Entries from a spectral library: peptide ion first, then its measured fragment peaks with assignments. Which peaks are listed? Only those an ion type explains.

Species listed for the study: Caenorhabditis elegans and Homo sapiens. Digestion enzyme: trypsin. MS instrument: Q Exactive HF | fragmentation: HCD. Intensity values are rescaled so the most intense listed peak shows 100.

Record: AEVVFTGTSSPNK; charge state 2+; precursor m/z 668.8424
```
102.055; 13.6 imm. E
120.081; 21.0 imm. F
129.102; 45.2 y1-H2O
130.087; 21.1 y1-NH3
147.113; 67.4 y1
171.149; 15.3 VV-CO internal
173.092; 34.8 a2
199.145; 8.1 VV internal
201.087; 100.0 b2
212.104; 11.2 PN internal
261.158; 7.2 y2
300.155; 63.6 b3
358.208; 34.0 y3
399.225; 6.3 b4
445.240; 13.5 y4
690.350; 25.3 y7
791.392; 27.8 y8
920.444; 6.4 y9-H2O
938.456; 35.0 y9
1037.523; 20.9 y10
1136.589; 7.4 y11
```
Estimated probability: 0.99

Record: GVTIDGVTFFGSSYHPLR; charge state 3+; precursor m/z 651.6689
```
136.076; 30.0 imm. Y
157.097; 51.5 b2
158.092; 9.0 y1-NH3
175.119; 37.7 y1
183.113; 11.3 VT-H2O internal
187.144; 100.0 TI-CO internal
201.123; 29.3 VT internal
215.139; 26.0 TI internal
221.129; 43.1 TF-CO internal
229.119; 13.3 ID internal
240.134; 62.3 b3-H2O
249.123; 20.2 TF internal
258.145; 55.0 b3
272.125; 15.0 DGV internal
286.140; 14.6 IDG internal
288.204; 17.3 y2
330.166; 16.5 TID internal
353.218; 8.2 b4-H2O
373.172; 17.6 DGVT internal
385.256; 79.0 y3
522.318; 19.3 y4
605.803; 13.2 y10²⁺
656.324; 10.7 y11²⁺
772.416; 14.2 y6
859.438; 22.0 y7
898.462; 10.6 y8-H2O
916.464; 94.0 y8
1063.533; 87.0 y9
1210.601; 40.2 y10
1311.648; 37.4 y11
```
Estimated probability: 0.99

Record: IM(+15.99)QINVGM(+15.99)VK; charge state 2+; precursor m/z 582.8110
```
84.045; 19.3 imm. Q-NH3
84.081; 16.5 imm. K-NH3
86.097; 100.0 imm. L/I
101.071; 15.7 imm. Q
129.102; 25.8 y1-H2O
130.086; 14.1 y1-NH3
147.113; 25.8 y1
197.129; 20.4 b2-CH4SO
261.126; 12.6 b2
386.239; 4.6 y4-CH4SO
389.188; 7.3 b3
450.240; 6.9 y4
599.355; 6.7 y6-CH4SO
663.352; 8.0 y6
776.439; 6.5 y7
840.501; 5.9 y8-CH4SO
904.501; 4.8 y8
```
Estimated probability: 0.99